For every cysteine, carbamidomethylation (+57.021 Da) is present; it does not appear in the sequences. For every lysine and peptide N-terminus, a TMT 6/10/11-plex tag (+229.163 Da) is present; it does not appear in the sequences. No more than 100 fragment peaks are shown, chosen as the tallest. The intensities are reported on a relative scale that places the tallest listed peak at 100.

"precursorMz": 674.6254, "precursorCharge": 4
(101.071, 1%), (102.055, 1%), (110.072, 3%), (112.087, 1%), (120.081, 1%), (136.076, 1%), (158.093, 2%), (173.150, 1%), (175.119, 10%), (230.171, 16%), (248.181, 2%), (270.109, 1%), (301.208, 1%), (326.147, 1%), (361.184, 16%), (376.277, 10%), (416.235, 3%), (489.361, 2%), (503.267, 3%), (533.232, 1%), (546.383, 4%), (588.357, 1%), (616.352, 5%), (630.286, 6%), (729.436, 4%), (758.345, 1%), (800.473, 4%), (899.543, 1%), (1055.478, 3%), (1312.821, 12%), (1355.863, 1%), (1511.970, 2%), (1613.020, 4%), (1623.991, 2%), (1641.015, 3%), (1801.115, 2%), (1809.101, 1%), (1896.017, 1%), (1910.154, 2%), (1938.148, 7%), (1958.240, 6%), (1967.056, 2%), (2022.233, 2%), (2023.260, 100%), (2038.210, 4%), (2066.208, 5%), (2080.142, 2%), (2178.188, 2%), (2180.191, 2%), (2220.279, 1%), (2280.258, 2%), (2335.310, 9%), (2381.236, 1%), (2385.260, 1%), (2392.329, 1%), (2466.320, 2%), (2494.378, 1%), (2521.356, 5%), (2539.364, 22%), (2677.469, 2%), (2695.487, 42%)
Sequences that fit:
  ADSLLAVVKREPAEQPGDGER: 99%
Elemental formula: C110[13C]8H197N31[15N]2O38
Theoretical neutral mass: 2694.4706 Da
Precursor error: +0.7 ppm
Matched intensity: 50%
What each peak is: imm. Q 101.071, imm. E 102.055, imm. R-NH3 112.087, y1-NH3+ 158.093, y1+ 175.119, tag ion 230.171, PGD internal 270.109, b1+ 301.208, y3+ 361.184, b2+ 416.235, b3+ 503.267, y5+ 533.232, a4+ 588.357, b4+ 616.352, y6+ 630.286, b5+ 729.436, y7+ 758.345, b6+ 800.473, b7+ 899.543, y10+ 1055.478, b9+ 1355.863, b10+ 1511.970, a11+ 1613.020, b11-NH3+ 1623.991, b11+ 1641.015, b13+ 1809.101, y15+ 1896.017, a14+ 1910.154, b14+ 1938.148, y16+ 1967.056, a15+ 2038.210, b15+ 2066.208, y17+ 2080.142, b17+ 2220.279, y19+ 2280.258, b18+ 2335.310, b19+ 2392.329, b20+ 2521.356, precursor+ 2695.487

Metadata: This one is from Homo sapiens. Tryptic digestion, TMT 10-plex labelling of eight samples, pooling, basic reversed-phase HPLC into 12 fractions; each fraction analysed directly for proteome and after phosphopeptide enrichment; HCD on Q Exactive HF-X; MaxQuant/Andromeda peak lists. Experimental condition: strain: iPSC line with NKX2-1 GFP and SFTPC tdTomato reporters; material: iPSC-derived alveolar epithelial type 2 cells; genotype: doxycycline-inducible KRAS G12D in AAVS1; extract: whole proteome; tmt mix: doxycycline vs vehicle. Proteolysis: trypsin. The mass spectrometer was Q Exactive HF-X. Note that fragments of known charge are reported as if singly charged.